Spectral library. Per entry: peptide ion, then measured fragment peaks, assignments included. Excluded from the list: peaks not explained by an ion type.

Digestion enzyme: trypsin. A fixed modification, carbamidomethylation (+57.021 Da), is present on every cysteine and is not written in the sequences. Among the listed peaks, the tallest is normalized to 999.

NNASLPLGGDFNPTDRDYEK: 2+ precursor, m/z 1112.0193
- 183.15/67 (internal-LP-CO)
- 211.14/33 (internal-LP)
- 212.07/162 (b2-NH3)
- 229.09/745 (b2)
- 283.10/165 (b3-NH3)
- 300.13/544 (b3)
- 369.15/728 (b4-H2O)
- 370.14/69 (b4-NH3)
- 387.16/275 (b4)
- 439.22/86 (y3)
- 440.21/83 (internal-PLGGD)
- 482.23/282 (b5-H2O)
- 710.35/266 (y5)
- 1023.48/177 (y8)
- 1137.51/46 (y9)
- 1284.59/213 (y10)
- 1456.63/77 (y12)
- 1513.65/243 (y13)
- 1514.66/257 (y13+i)
- 1626.73/159 (y14)
- 1706.78/147 (y15-NH3)
- 1723.79/999 (y15)
Probability: 0.99

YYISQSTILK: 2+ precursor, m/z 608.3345
- 84.04/23 (Imm-Q-NH3)
- 84.08/133 (Imm-K-NH3)
- 86.10/494 (Imm-L/I)
- 101.07/16 (Imm-Q)
- 129.10/145 (y1-H2O)
- 130.09/68 (y1-NH3)
- 136.08/999 (Imm-Y)
- 147.11/103 (y1)
- 201.12/212 (internal-IS)
- 216.10/57 (internal-SQ)
- 227.17/16 (internal-IL)
- 242.19/17 (y2-H2O)
- 260.20/26 (y2)
- 299.14/568 (a2)
- 327.13/156 (b2)
- 404.18/13 (internal-SQST)
- 561.36/15 (y5)
- 689.42/16 (y6)
- 776.45/184 (y7)
- 889.54/166 (y8)
- 1052.61/16 (y9)
Probability: 0.99

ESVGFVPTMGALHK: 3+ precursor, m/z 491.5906
- 102.06/100 (a1)
- 104.05/135 (Imm-M)
- 110.07/326 (Imm-H)
- 120.08/999 (Imm-F)
- 129.07/67 (internal-GA)
- 129.10/294 (y1-H2O)
- 130.09/116 (y1-NH3)
- 147.11/161 (y1)
- 157.10/47 (internal-VG)
- 159.11/130 (internal-SV-CO)
- 171.11/174 (internal-PT-CO)
- 177.10/350 (internal-GF-CO)
- 181.10/85 (internal-PT-H2O)
- 187.11/44 (internal-SV)
- 189.09/95 (a2)
- 197.13/57 (internal-VP)
- 199.07/220 (b2-H2O)
- 199.11/159 (internal-PT)
- 205.10/400 (internal-GF)
- 217.08/80 (b2)
- 251.15/49 (internal-LH)
- 266.16/142 (y2-H2O)
- 284.17/271 (y2)
- 298.14/143 (b3-H2O)
- 304.17/194 (internal-VGF)
- 355.16/177 (b4-H2O)
- 379.21/67 (y7²⁺)
- 397.26/62 (y3)
- 427.73/100 (y8²⁺)
- 451.27/250 (y4-NH3)
- 525.31/215 (y5)
- 571.29/44 (internal-PTMGAL)
- 656.35/217 (y6)
- 757.40/199 (y7)
- 836.44/97 (y8-H2O)
- 854.45/549 (y8)
Probability: 0.99

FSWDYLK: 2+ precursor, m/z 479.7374
- 84.08/58 (Imm-K-NH3)
- 86.10/63 (Imm-L/I)
- 120.08/999 (Imm-F)
- 129.10/42 (y1-H2O)
- 130.09/45 (y1-NH3)
- 136.08/35 (Imm-Y)
- 147.11/87 (y1)
- 159.09/103 (Imm-W)
- 207.11/170 (a2)
- 235.11/41 (b2)
- 246.12/15 (internal-SW-CO)
- 260.20/61 (y2)
- 274.12/27 (internal-SW)
- 279.10/16 (internal-DY)
- 302.11/53 (internal-WD)
- 389.15/80 (internal-SWD)
- 423.26/56 (y3)
- 465.18/41 (internal-WDY)
- 538.29/46 (y4)
- 552.21/14 (internal-SWDY)
- 724.37/62 (y5)
- 811.40/58 (y6)
Probability: 0.99

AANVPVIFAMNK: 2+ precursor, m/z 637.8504
- 115.09/189 (a2)
- 120.08/80 (Imm-F)
- 129.10/196 (y1-H2O)
- 130.09/164 (y1-NH3)
- 143.08/404 (b2)
- 147.11/160 (y1)
- 169.13/150 (internal-VP-CO)
- 186.09/125 (internal-AN)
- 186.12/290 (internal-NV-CO)
- 197.13/280 (internal-VP)
- 214.12/70 (internal-NV)
- 219.11/21 (internal-FA)
- 229.13/36 (a3)
- 244.13/35 (y2-NH3)
- 257.12/999 (b3)
- 261.16/112 (y2)
- 285.16/18 (internal-ANV)
- 310.21/147 (internal-PVI)
- 311.17/130 (internal-NVP)
- 328.20/333 (a4)
- 332.20/44 (internal-IFA)
- 339.17/14 (b4-NH3)
- 356.19/125 (b4)
- 392.20/75 (y3)
- 457.28/104 (internal-PVIF)
- 463.23/131 (y4)
- 528.32/157 (internal-PVIFA)
- 610.30/164 (y5)
- 659.36/65 (internal-PVIFAM)
- 723.39/132 (y6)
- 822.45/52 (y7)
- 902.48/39 (y8-NH3)
- 919.51/672 (y8)
Probability: 0.99